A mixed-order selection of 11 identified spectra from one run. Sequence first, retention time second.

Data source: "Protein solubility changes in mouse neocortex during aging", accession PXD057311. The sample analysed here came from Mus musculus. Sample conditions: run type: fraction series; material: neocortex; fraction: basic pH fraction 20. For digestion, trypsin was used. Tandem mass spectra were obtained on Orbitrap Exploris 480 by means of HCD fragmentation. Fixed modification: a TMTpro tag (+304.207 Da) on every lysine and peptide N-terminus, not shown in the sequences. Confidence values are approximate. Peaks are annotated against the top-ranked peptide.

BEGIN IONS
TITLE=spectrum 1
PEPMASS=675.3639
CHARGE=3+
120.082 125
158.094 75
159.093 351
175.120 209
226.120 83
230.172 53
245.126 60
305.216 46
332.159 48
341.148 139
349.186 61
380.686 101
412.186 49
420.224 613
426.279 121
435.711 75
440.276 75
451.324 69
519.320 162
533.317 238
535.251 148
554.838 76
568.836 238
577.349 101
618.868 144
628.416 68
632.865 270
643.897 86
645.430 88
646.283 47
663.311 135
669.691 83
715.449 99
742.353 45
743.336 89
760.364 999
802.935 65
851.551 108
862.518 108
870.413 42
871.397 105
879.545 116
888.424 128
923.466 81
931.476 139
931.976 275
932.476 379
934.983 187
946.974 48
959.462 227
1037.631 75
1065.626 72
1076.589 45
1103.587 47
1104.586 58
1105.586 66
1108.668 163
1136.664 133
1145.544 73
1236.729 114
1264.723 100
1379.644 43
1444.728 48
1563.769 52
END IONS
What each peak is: 760.364 [y7], 420.224 [y4], 159.093 [imm W], 632.865 [b8 2+], 533.317 [b6 2+], 568.836 [b7 2+], 959.462 [y9], 175.120 [y1], 1108.668 [a7], 535.251 [y5], 341.148 [internal-PQD], 663.311 [y6], 1136.664 [b7], 888.424 [y8], 120.082 [imm F], 879.545 [b5], 1236.729 [a8], 851.551 [a5], 862.518 [b5-NH3], 871.397 [y8-NH3], 380.686 [y7 2+], 1264.723 [b8], 715.449 [b4-NH3], 743.336 [y7-NH3], 226.120 [internal-QP], 669.691 [prec-NH3 3+], 440.276 [b5 2+], 435.711 [y8-H2O 2+], 158.094 [y1-NH3], 1037.631 [a6], 1145.544 [y10], 1065.626 [b6], 628.416 [b3-NH3], 802.935 [b11 2+], 349.186 [y3], 245.126 [y2-NH3], 1563.769 [y14], 412.186 [internal-PQDA], 332.159 [y6 2+], 646.283 [y6-NH3], 305.216 [intact tag], 742.353 [y7-H2O], 1379.644 [y12], 870.413 [y8-H2O]
Candidate: RLASFWAQPQDASSR - 0.99
Eluted at 73.2 min

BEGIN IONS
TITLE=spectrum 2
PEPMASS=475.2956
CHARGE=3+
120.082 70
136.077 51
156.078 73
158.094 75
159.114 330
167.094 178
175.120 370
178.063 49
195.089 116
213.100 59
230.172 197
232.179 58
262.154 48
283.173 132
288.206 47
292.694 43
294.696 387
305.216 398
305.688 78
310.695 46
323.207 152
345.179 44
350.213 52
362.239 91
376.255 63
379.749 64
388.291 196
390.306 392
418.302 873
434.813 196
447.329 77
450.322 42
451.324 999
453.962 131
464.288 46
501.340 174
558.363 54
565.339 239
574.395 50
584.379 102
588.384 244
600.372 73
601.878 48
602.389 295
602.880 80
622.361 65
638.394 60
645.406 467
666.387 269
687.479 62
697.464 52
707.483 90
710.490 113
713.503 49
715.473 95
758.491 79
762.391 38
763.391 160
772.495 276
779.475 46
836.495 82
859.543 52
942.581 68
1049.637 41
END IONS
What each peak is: 451.324 [y1], 418.302 [b1], 645.406 [y3], 305.216 [intact tag], 390.306 [a1], 294.696 [y2 2+], 602.389 [b3-CH4SO], 772.495 [b5-CH4SO], 666.387 [b3], 588.384 [y2], 565.339 [b2], 167.094 [internal-GH-CO], 501.340 [b2-CH4SO], 323.207 [y3 2+], 453.962 [prec-CH4SO 3+], 195.089 [internal-GH], 715.473 [b4-CH4SO], 836.495 [b5], 758.491 [y4], 942.581 [y6-CH4SO], 379.749 [y4 2+], 638.394 [a3], 859.543 [y5], 779.475 [b4]
Candidate: IM[+15.9949]TLGHK - 0.99
Eluted at 43.5 min

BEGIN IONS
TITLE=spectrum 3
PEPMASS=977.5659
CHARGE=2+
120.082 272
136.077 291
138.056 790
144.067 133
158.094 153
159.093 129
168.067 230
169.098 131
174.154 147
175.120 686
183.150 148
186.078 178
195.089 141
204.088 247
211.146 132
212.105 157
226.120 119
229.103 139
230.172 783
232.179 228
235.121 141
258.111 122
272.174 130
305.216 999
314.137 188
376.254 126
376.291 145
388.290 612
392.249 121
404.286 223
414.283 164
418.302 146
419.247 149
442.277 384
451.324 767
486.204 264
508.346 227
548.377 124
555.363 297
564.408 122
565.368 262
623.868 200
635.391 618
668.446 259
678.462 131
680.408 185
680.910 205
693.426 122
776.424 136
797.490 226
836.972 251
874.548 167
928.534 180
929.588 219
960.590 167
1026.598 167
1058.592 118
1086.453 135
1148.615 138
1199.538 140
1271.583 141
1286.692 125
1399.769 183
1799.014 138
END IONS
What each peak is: 305.216 [intact tag], 451.324 [y1], 442.277 [b1], 555.363 [b2], 136.077 [imm Y], 565.368 [y3], 668.446 [b3], 508.346 [y2], 797.490 [b4], 1399.769 [y10], 928.534 [b5], 1026.598 [y7], 414.283 [a1], 1148.615 [b7], 1286.692 [y9], 693.426 [y4]
Candidate: HLIEMGYLQGGK - 0.99
Eluted at 88.3 min

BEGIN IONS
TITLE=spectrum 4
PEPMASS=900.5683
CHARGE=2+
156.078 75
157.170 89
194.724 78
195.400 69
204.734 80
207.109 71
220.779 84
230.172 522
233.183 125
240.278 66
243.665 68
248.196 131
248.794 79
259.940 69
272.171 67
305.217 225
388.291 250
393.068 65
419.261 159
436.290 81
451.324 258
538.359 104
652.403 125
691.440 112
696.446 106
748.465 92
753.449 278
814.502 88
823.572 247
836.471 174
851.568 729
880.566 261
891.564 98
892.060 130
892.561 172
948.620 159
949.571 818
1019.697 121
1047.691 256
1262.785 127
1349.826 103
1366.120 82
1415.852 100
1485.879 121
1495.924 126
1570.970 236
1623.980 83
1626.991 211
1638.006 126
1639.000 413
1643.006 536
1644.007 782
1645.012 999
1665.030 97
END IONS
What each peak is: 949.571 [y6], 851.568 [b2], 753.449 [y4], 451.324 [y1], 1047.691 [b4], 823.572 [a2], 305.217 [intact tag], 892.561 [prec-NH3 2+ 13C], 419.261 [b1], 948.620 [b3], 892.060 [prec-NH3 2+], 1262.785 [b6], 652.403 [y3], 1019.697 [a4], 691.440 [y7 2+], 538.359 [y2], 1349.826 [b7], 891.564 [prec-H2O 2+]
Candidate: NKPVTNSK - 0.99
Eluted at 28.9 min

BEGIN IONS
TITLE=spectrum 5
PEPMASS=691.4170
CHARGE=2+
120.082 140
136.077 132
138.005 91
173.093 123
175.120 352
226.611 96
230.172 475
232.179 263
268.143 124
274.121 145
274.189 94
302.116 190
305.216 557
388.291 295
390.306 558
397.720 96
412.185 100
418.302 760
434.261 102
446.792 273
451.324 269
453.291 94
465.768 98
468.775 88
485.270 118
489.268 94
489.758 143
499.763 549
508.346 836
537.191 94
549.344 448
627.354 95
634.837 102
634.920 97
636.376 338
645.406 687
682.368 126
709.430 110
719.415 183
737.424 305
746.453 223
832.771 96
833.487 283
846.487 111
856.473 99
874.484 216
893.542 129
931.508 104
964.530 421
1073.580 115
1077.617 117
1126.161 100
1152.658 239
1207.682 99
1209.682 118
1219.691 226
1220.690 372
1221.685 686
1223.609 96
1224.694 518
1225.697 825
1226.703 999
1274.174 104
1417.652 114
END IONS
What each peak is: 508.346 [y2], 418.302 [b1], 645.406 [y3], 390.306 [a1], 305.216 [intact tag], 549.344 [b2], 964.530 [y6], 636.376 [b3], 737.424 [b4], 833.487 [y5], 451.324 [y1], 746.453 [y4], 874.484 [b5], 719.415 [b4-H2O], 846.487 [a5], 709.430 [a4], 931.508 [b6], 856.473 [b5-H2O]
Candidate: IMSTHGK - 0.99
Eluted at 33.0 min

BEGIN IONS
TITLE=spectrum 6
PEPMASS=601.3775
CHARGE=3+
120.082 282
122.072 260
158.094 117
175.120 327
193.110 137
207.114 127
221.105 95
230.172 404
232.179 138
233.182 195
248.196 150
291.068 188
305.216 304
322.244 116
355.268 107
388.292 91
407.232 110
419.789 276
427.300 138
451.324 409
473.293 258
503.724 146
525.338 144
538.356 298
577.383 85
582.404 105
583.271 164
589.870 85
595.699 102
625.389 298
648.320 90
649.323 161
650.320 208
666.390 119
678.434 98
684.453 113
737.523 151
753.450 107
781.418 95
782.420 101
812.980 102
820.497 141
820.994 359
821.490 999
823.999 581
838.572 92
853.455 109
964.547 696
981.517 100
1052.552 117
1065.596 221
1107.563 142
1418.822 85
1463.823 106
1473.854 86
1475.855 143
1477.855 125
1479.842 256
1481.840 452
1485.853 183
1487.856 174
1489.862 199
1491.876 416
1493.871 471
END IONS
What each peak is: 964.547 [y6], 451.324 [y1], 305.216 [intact tag], 538.356 [y2], 625.389 [y3], 419.789 [b2 2+], 1065.596 [y7], 737.523 [b1], 525.338 [b4 2+], 753.450 [y4], 595.699 [prec-NH3 3+], 838.572 [b2]
Candidate: KTPNQSSK - 0.99
Eluted at 20.3 min

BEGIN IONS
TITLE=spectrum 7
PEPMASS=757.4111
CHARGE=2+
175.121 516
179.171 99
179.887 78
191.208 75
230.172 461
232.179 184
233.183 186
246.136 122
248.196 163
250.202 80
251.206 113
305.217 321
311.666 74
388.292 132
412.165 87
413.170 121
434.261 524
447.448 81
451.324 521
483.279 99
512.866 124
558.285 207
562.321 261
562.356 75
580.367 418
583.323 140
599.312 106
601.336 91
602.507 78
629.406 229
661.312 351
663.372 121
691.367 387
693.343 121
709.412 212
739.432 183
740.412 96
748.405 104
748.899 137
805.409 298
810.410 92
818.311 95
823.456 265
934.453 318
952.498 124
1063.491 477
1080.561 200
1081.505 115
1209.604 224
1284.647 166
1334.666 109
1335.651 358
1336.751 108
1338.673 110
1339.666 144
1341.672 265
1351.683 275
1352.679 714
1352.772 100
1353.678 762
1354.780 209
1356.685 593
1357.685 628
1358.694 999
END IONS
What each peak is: 434.261 [b1], 451.324 [y1], 1063.491 [b6], 580.367 [y2], 691.367 [b3], 305.217 [intact tag], 934.453 [b5], 805.409 [b4], 823.456 [y4], 562.321 [b2], 709.412 [y3], 1080.561 [y6], 748.899 [prec-NH3 2+], 952.498 [y5], 663.372 [a3], 748.405 [prec-H2O 2+], 562.356 [y2-H2O]
Candidate: EQENEEK - 0.99
Eluted at 16.7 min

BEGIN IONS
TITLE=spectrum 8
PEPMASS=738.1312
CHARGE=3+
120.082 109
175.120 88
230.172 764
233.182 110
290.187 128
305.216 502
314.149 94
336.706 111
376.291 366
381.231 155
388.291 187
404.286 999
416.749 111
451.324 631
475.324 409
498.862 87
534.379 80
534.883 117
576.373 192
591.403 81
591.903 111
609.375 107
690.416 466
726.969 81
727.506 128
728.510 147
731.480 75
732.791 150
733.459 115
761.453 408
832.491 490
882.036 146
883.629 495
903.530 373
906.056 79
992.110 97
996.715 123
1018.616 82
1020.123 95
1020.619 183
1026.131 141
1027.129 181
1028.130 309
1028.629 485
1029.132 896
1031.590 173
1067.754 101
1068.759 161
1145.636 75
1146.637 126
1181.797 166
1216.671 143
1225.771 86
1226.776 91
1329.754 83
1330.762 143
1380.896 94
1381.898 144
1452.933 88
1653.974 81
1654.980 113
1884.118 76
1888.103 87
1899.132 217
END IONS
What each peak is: 404.286 [b1], 451.324 [y1], 305.216 [intact tag], 883.629 [y2], 832.491 [b6], 690.416 [b4], 475.324 [b2], 761.453 [b5], 903.530 [b7], 376.291 [a1], 576.373 [b3], 1031.590 [b8], 1181.797 [y5], 1381.898 [y7 13C], 1216.671 [b10], 996.715 [y3], 733.459 [a5], 591.903 [y5 2+ 13C], 1067.754 [y4], 1380.896 [y7], 314.149 [internal-AQN], 498.862 [y3 2+], 1329.754 [b11], 591.403 [y5 2+], 534.379 [y4 2+], 731.480 [internal-NAIK], 1145.636 [b9]
Candidate: VATNAAAQNAIKK - 0.99
Eluted at 58.6 min

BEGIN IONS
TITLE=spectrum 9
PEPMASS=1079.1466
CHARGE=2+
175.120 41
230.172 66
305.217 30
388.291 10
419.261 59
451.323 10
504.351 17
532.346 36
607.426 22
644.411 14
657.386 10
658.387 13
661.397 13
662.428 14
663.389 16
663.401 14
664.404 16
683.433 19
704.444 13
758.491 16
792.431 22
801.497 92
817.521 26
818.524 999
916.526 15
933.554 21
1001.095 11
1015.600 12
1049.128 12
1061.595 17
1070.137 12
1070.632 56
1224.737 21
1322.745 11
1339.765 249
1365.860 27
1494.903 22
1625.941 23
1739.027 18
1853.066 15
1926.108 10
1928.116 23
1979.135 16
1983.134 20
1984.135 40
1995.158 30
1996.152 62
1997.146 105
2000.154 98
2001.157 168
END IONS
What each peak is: 818.524 [y4], 1339.765 [b6], 801.497 [y4-NH3], 419.261 [b1], 1070.632 [prec-NH3 2+], 175.120 [y1], 532.346 [b2], 305.217 [intact tag], 1365.860 [y6], 1625.941 [y8], 607.426 [y2], 1494.903 [y7], 792.431 [b4], 1224.737 [b5], 933.554 [y5], 683.433 [y6 2+], 1739.027 [y9], 504.351 [a2], 663.389 [b3], 916.526 [y5-NH3], 644.411 [internal-PNK], 704.444 [y3-NH3], 1070.137 [prec-H2O 2+], 1322.745 [b6-NH3]
Candidate: NLMEKDPNKR - 0.99
Eluted at 43.6 min

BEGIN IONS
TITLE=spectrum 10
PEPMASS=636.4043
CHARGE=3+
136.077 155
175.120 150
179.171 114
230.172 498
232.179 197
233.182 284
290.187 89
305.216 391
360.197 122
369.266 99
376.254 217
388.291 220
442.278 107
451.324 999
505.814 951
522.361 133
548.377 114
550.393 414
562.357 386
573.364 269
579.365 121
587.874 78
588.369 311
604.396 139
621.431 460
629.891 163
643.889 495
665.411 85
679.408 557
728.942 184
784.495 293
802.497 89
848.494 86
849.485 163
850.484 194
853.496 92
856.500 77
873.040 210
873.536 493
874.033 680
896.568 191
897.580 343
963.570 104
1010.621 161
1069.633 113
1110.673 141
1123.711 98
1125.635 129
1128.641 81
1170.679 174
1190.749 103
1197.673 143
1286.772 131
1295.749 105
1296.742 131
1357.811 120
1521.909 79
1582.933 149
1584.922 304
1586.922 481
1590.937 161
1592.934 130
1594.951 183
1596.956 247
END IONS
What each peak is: 451.324 [y1], 505.814 [b4 2+], 679.408 [b7 2+], 643.889 [b6 2+], 621.431 [y3], 550.393 [y2], 305.216 [intact tag], 562.357 [b5 2+], 897.580 [y5], 784.495 [y4], 728.942 [b8 2+], 1170.679 [y8], 1010.621 [b4], 136.077 [imm Y], 1286.772 [b6], 1357.811 [b7], 1069.633 [y7], 369.266 [b1 2+], 1123.711 [b5]
Candidate: KTGDLYAVK - 0.99
Eluted at 66.2 min

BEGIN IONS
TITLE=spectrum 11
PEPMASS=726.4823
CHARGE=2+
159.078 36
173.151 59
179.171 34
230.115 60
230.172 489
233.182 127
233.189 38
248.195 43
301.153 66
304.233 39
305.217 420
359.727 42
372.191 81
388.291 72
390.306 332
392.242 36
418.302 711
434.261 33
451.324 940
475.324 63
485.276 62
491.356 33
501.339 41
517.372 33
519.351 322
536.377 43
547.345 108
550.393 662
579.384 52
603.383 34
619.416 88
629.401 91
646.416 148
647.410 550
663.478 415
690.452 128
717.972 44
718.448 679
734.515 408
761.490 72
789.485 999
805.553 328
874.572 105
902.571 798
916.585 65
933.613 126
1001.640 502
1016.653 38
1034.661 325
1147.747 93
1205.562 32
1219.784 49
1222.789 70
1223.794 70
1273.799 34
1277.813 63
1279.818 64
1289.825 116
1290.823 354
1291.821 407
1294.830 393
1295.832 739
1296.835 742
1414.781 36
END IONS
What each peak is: 789.485 [b5], 451.324 [y1], 902.571 [b6], 418.302 [b1], 718.448 [b4], 550.393 [y2], 647.410 [b3], 1001.640 [b7], 305.217 [intact tag], 663.478 [y3], 734.515 [y4], 390.306 [a1], 805.553 [y5], 1034.661 [y7], 519.351 [b2], 690.452 [a4], 933.613 [y6], 874.572 [a6], 629.401 [b3-H2O], 619.416 [a3], 372.191 [internal-TQAA], 761.490 [a5], 301.153 [internal-TQA], 916.585 [y6-NH3], 230.115 [internal-TQ], 717.972 [prec-NH3 2+], 501.339 [b2-H2O], 1016.653 [y7-H2O], 491.356 [a2]
Candidate: LTQAAIVK - 0.99
Eluted at 81.5 min